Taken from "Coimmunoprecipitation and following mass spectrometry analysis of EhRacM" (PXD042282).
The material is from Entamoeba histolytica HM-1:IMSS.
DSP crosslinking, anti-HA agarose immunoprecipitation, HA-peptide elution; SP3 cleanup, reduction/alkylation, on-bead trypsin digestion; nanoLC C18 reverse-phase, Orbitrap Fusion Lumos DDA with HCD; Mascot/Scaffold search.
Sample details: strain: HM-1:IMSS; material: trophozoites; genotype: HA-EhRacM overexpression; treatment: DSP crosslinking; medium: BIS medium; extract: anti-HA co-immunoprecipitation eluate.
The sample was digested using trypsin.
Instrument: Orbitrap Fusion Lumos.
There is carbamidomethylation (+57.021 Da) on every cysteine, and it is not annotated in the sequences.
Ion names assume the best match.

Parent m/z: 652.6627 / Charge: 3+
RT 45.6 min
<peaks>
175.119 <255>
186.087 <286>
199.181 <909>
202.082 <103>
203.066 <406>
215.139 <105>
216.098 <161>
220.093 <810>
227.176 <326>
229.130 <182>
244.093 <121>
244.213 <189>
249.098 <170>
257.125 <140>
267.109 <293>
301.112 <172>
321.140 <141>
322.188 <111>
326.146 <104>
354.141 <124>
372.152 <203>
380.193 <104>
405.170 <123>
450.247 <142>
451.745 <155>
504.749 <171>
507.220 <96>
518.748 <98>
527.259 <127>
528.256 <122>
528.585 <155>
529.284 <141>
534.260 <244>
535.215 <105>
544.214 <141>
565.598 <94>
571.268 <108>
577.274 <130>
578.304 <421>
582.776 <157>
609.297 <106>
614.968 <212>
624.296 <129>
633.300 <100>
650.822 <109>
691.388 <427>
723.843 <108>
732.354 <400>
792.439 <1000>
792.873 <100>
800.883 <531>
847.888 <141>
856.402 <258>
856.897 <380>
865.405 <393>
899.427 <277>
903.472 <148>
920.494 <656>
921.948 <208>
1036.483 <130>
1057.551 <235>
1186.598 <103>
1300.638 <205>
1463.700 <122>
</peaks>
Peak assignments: y(6) (792.439) | a(2) (199.181) | y(7) (920.494) | y(12)^2 (800.883) | y(5) (691.388) | y(4) (578.304) | y(11)^2 (732.354) | y(13)^2 (865.405) | y(13)-NH3^2 (856.897) | b(2) (227.176) | int(EH) (267.109) | b(7) (899.427) | y(13)-H2O^2 (856.402) | y(1) (175.119) | y(12)^3 (534.260) | y(8) (1057.551) | y(14)^3 (614.968) | y(14)^2 (921.948) | y(10) (1300.638) | int(QQ-CO) (229.130) | int(EH-H2O) (249.098) | int(NE-CO) (216.098) | b(9)^2 (582.776) | y(7)-H2O^2 (451.745) | y(7)-NH3 (903.472) | y(3) (450.247) | y(8)^2 (529.284) | int(EHYN) (544.214) | int(QQ) (257.125) | y(13)^3 (577.274) | b(8) (1036.483) | b(10)-H2O^2 (624.296) | y(11) (1463.700) | int(NE) (244.093) | y(2) (322.188) | y(10)^2 (650.822) | y(11)-NH3^2 (723.843) | int(TI) (215.139) | int(LEH) (380.193) | y(9) (1186.598) | b(10)^2 (633.300) | b(8)^2 (518.748)
Candidate: ILEHYNEHQTIQQFR (firm, 99%)
Chemical formula: C87H130N26O26; Precursor error: +0.7 ppm; Bond coverage: 14 of 14; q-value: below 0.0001; Observed mass: 1954.966 Da; Stretches of unproven order: none